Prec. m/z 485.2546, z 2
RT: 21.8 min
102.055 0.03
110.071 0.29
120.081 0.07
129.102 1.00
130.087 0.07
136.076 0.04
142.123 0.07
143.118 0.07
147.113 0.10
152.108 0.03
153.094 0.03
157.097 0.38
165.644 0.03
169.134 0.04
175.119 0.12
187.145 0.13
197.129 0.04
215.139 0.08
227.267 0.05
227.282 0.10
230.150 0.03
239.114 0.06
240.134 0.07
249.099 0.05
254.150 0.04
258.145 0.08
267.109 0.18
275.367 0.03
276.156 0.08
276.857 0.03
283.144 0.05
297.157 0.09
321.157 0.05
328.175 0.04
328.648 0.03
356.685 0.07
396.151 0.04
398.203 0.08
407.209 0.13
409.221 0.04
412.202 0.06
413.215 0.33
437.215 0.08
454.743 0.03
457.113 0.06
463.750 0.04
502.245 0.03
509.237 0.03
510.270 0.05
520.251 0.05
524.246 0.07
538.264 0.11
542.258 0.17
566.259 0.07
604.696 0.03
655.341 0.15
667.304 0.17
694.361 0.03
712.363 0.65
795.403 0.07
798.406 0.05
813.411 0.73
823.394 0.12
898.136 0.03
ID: [Carbamyl]-LTGLEHEK
Confidence: 80%
Neutral mass: 968.495 Da
Fragment ions: y1 = 147.113; y2 = 276.156; y3 = 413.215; y4 = 542.258; y5 = 655.341; y5++ = 328.175; y6 = 712.363; y6++ = 356.685; y7 = 813.411; y7++ = 407.209; b1 = 157.097; b2 = 258.145; b7 = 823.394; b7++ = 412.202; y1-NH3 = 130.087; y4-H2O = 524.246; y7-H2O = 795.403; y7-H2O++ = 398.203; b2-H2O = 240.134; b3-H2O = 297.157; a1 = 129.102; a2 = 230.150; int(EH-CO) = 239.114; int(EH-H2O) = 249.099; int(EH) = 267.109; int(EHE) = 396.151; int(GLEH) = 437.215; int(LEHE) = 509.237; E immonium = 102.055; H immonium = 110.071

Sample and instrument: Digestion enzyme: trypsin. Acquired with HCD fragmentation.